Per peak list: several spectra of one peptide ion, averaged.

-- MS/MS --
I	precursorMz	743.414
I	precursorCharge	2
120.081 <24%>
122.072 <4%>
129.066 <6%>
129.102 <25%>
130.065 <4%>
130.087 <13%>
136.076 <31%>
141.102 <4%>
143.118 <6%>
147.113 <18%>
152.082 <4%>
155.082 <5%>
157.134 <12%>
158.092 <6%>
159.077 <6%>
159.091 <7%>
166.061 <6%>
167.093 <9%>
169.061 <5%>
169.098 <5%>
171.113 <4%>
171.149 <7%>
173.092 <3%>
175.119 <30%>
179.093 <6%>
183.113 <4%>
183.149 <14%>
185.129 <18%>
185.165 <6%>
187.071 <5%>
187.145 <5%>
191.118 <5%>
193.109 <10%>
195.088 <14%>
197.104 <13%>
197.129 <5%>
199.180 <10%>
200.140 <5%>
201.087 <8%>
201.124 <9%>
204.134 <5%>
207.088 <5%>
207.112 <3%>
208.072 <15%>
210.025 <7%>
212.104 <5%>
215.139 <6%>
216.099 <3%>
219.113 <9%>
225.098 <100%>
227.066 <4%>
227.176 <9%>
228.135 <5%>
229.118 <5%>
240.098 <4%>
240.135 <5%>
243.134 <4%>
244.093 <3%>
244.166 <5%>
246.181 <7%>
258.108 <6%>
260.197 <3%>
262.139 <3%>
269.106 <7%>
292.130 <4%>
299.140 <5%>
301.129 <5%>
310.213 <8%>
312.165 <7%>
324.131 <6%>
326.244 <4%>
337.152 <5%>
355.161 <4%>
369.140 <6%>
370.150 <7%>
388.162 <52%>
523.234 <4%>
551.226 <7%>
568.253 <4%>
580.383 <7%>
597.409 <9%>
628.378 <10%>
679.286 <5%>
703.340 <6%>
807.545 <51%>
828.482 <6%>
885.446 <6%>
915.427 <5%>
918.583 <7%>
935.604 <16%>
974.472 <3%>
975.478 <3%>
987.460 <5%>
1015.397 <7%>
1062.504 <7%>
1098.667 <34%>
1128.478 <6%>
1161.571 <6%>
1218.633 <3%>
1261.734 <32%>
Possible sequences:
1. SHYYQPLPLVLR - very high
Bond coverage: 6 of 11
Protein match: Bifunctional aspartokinase/homoserine dehydrogenase 1 (thrA, P00561)
Residues: 782-793
Species: Escherichia coli
Peak annotations: 136.076 imm. Y; 158.092 y1-NH3; 175.119 y1; 197.104 a2; 207.088 b2-H2O; 225.098 b2; 292.130 internal YQ; 301.129 internal HY; 310.213 internal PLV; 326.244 internal LVL; 370.150 b3-H2O; 388.162 b3; 523.234 a4; 551.226 b4; 580.383 y5-NH3; 597.409 y5; 679.286 b5; 807.545 y7; 918.583 y8-NH3; 935.604 y8; 1098.667 y9; 1261.734 y10

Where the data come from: Sample organism: Escherichia coli. The peptide ions were fragmented by HCD.